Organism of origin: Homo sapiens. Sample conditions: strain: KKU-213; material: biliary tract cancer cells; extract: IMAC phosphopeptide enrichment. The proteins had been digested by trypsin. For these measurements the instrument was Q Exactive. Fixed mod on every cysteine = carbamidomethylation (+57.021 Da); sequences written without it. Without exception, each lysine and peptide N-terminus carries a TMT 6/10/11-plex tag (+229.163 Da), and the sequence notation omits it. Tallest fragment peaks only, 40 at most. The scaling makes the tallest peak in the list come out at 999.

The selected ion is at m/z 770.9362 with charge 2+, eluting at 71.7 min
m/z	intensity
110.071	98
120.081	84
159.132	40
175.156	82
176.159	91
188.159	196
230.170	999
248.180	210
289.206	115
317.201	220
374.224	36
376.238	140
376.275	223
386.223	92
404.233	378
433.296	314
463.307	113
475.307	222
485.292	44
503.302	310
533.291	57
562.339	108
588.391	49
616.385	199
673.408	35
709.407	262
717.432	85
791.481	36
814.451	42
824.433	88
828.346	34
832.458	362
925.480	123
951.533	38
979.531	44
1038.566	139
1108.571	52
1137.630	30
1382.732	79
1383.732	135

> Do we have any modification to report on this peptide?
Negative.

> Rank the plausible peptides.
SSVLTDFEGK 99%

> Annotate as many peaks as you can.
imm(F) = 120.08, tag ion = 230.17, a1 = 289.21, b1 = 317.20, a2 = 376.24, y1 = 376.28, b2-H2O = 386.22, b2 = 404.23, y2 = 433.30, a3 = 475.31, b3-H2O = 485.29, b3 = 503.30, y3 = 562.34, a4 = 588.39, b4 = 616.39, y4 = 709.41, b5 = 717.43, b6-H2O = 814.45, y5 = 824.43, b6 = 832.46, y6 = 925.48, a7 = 951.53, b7 = 979.53, y7 = 1038.57, b8 = 1108.57, y8 = 1137.63

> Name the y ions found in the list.
y1, y2, y3, y4, y5, y6, y7 and y8.

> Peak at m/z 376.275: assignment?
mz=376.275; ion=y1; description=the last residue (K), charge 1+

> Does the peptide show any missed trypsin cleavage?
None.

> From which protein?
Zinc finger protein 185 (ZNF185, O15231), residues 468 to 477.